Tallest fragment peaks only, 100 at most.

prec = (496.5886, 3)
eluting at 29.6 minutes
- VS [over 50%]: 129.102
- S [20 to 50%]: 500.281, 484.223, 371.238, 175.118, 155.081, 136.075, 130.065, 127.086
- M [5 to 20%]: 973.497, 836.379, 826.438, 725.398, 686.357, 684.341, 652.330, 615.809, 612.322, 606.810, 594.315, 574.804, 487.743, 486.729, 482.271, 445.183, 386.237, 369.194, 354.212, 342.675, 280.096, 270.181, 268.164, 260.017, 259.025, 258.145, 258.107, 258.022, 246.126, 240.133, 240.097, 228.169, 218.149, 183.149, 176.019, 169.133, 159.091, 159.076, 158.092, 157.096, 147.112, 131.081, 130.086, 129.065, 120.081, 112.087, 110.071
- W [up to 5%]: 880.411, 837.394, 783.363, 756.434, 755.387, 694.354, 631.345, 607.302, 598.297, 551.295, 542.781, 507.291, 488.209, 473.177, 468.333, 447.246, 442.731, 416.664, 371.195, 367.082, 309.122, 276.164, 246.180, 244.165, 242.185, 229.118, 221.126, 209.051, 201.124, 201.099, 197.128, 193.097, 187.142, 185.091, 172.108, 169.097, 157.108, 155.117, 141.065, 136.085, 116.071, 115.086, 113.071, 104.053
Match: TGVEQFTLKN[Deamidated]GHR
Estimated confidence: 0.99
Monoisotopic mass: 1486.7528 Da | Precursor mass error: -6.0 ppm | Cleavages seen: 9 of 12 | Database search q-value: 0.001 | Protein match: Adenosylhomocysteinase (ahcY, A0A0K2G8F8) | Position in protein: 317-329 | Precursor neutral mass: 1486.744 Da
Peak labels: 175.12 = y1, 369.19 = y3, 484.22 = y4, 612.32 = y5, 725.40 = y6, 826.44 = y7, 551.30 = y9++, 615.81 = y10++, 159.08 = b2, 258.15 = b3, 157.11 = y1-H2O, 158.09 = y1-NH3, 542.78 = y9-NH3++, 606.81 = y10-H2O++, 607.30 = y10-NH3++, 141.07 = b2-H2O, 240.13 = b3-H2O, 131.08 = a2, 110.07 = imm H, 112.09 = imm R-NH3, 120.08 = imm F

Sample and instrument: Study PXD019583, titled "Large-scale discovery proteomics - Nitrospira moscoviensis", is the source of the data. The specimen is from Nitrospira moscoviensis. Recorded for this sample: run type: fraction series; strain: M-1; genome: NZ_CP011801.1; material: cells; medium: NOB mineral salts medium with nitrite; setting: membrane bioreactor, steady state; extract: soluble protein fraction, high pH reversed-phase fractionated; fraction: high pH fraction 3. The digest was prepared with trypsin. Run on Q Exactive.